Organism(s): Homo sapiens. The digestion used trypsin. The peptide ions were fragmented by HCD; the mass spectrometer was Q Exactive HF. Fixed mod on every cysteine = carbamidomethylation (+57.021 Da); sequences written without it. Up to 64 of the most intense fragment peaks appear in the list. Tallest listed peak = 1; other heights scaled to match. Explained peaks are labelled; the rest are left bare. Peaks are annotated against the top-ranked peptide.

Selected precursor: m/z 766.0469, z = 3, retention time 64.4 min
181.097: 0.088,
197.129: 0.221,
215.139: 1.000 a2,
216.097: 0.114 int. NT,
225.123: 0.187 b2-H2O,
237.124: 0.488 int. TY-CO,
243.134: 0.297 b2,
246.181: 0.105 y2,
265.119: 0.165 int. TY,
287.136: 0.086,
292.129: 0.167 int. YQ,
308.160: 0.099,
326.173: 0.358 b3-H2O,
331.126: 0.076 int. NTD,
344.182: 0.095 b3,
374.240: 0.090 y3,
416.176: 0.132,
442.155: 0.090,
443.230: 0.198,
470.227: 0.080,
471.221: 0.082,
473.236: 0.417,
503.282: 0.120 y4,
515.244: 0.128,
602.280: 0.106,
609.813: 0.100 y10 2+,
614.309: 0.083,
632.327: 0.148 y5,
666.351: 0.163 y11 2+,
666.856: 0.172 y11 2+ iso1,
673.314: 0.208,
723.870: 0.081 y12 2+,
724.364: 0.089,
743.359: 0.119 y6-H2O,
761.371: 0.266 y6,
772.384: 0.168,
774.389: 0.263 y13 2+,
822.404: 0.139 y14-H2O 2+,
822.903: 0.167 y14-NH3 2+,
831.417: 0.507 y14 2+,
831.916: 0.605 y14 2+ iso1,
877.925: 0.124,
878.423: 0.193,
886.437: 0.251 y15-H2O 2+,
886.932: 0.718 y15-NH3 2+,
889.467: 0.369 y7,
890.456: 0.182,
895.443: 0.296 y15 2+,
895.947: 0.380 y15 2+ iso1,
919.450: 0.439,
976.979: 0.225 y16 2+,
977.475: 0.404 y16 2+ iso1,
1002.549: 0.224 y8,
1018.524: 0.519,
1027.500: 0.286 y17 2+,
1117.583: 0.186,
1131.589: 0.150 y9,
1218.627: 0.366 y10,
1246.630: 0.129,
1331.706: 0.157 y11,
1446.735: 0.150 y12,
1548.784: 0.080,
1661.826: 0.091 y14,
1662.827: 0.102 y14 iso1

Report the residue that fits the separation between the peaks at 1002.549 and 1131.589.
The distance between the peaks is 129.040, which fits the residue mass of glutamate (E), 129.043.

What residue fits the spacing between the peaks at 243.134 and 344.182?
Here the gap is 101.048, a match for threonine (T) with its residue mass of 101.048.

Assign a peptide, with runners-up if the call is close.
ELTYQNTDLSEIKEEEQVK, 99%

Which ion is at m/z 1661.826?
The peak at m/z 1661.826 is the ion y14, which here means the last 14 residues (NTDLSEIKEEEQVK), charge 1+.

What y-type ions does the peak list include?
y2, y3, y4, y5, y6, y7, y8, y9, y10, y11, y12, y13, y14, y15, y16 and y17.